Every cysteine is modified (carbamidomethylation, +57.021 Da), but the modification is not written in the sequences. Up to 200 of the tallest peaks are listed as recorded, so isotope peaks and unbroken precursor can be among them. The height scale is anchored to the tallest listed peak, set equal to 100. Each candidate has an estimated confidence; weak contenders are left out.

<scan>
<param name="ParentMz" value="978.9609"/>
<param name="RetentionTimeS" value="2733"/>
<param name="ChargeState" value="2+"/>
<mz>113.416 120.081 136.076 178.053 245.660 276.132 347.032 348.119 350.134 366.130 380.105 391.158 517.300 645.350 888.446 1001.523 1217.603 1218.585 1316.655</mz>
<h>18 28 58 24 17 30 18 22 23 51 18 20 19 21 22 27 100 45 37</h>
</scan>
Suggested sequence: YSDFQVSEINEQGEIAK
Certainty: 90%
Modified residues: none
Elemental formula: C85H129N21O32
Calculated mass: 1955.9113 Da
Share of listed intensity explained: 73%
Backbone bonds with an ion: 7 of 16
Fragment annotation: 517.30 = y5 | 645.35 = y6 +Q | 888.45 = y8 +NE | 1001.52 = y9 +I | 1217.60 = y11 +SE | 1316.66 = y12 +V | 366.13 = b3 +YSD | 348.12 = b3-18 | 276.13 = int FQ | 350.13 = int SDF | 120.08 = immonium F | 136.08 = immonium Y

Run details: Digestion: trypsin. Data were collected with HCD fragmentation on Q Exactive.